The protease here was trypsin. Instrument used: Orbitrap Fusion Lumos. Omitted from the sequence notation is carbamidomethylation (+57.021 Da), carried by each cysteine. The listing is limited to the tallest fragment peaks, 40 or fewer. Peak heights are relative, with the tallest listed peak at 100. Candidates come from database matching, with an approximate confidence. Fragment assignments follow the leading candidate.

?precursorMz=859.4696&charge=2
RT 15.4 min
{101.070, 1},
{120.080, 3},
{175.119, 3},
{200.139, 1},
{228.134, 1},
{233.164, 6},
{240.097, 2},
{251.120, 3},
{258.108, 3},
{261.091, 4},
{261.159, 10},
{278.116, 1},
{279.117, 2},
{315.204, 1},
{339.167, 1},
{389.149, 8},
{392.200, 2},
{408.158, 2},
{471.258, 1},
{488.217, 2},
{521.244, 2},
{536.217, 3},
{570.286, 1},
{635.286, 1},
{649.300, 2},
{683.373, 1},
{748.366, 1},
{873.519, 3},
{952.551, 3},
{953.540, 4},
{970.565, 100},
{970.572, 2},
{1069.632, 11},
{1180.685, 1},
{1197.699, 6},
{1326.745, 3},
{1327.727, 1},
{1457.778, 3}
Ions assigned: 970.565 -> y10 | 1069.632 -> y11 | 261.159 -> b2 | 389.149 -> int MEQ | 233.164 -> a2 | 1197.699 -> y12 | 261.091 -> int ME | 953.540 -> y10-NH3 | 175.119 -> y1 | 536.217 -> int FMEQ | 258.108 -> int EQ | 251.120 -> int FM-CO | 120.080 -> imm. F | 1326.745 -> y13 | 952.551 -> y10-H2O | 1457.778 -> y14 | 873.519 -> y9 | 240.097 -> int EQ-H2O | 279.117 -> int FM | 392.200 -> b3 | 649.300 -> b5 | 488.217 -> int MEQV | 408.158 -> int FME | 521.244 -> b4 | 228.134 -> int QV | 200.139 -> int QV-CO | 748.366 -> b6 | 101.070 -> imm. Q | 1180.685 -> y12-NH3
Assignment: IFMEQVPGGSLSALLR
Certainty: probable
Competing matches: nothing close
Modifications: none | Formula: C77H128N20O22S | Theoretical neutral mass: 1716.9233 Da | Error: +0.8 ppm | Explained intensity: 94% | Backbone bonds with an ion: 7 of 15 | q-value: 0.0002 | Neutral mass: 1716.925 Da